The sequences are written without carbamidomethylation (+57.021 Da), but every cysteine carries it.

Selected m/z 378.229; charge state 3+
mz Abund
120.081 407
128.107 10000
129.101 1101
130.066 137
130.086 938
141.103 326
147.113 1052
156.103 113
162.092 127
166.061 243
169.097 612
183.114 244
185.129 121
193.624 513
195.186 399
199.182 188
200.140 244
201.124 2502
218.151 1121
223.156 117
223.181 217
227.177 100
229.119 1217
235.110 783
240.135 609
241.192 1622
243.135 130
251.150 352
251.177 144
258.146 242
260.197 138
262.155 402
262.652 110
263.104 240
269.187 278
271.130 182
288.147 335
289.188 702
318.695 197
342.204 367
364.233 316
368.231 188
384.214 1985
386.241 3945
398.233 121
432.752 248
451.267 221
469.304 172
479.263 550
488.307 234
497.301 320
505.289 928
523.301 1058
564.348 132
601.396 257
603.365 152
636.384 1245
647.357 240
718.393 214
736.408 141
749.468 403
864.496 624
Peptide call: [+42.0106]-LLDIIHPAAK [strong]
Modifications: acetylation on the N-terminus | Elemental formula: C53H89N13O14 | Theoretical neutral mass: 1131.6652 Da | Matched intensity: 84% | From protein: T-complex protein 1 subunit eta (A0A8R2APR7) | Location: 67-76 | Protein's organism: Bombyx mori
Peaks accounted for: [(128.11, "a1"), (129.10, "y1-H2O"), (130.09, "y1-NH3"), (141.10, "internal PA-CO"), (147.11, "y1"), (156.10, "b1"), (169.10, "internal PA"), (193.62, "y4(2+)"), (199.18, "internal II-CO"), (200.14, "y2-H2O"), (201.12, "y2-NH3"), (218.15, "y2"), (223.16, "internal IH-CO"), (227.18, "internal II"), (229.12, "internal LD"), (240.14, "internal PAA"), (241.19, "a2"), (251.15, "internal IH"), (251.18, "b2-H2O"), (262.16, "y5(2+)"), (269.19, "b2"), (289.19, "y3"), (318.70, "y6(2+)"), (342.20, "internal LDI"), (364.23, "internal IIH"), (368.23, "y4-H2O"), (384.21, "b3"), (386.24, "y4"), (432.75, "y8(2+)"), (469.30, "a4"), (479.26, "internal DIIH"), (497.30, "b4"), (523.30, "y5"), (636.38, "y6"), (749.47, "y7"), (864.50, "y8")]

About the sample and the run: Sample species: Bombyx mori. Conditions of this sample: material: whole animal; time: pupa, day 3 post-pupation; stage: pupa. Proteins were subjected to digestion with trypsin. Instrument and fragmentation method: Orbitrap Exploris 480, HCD.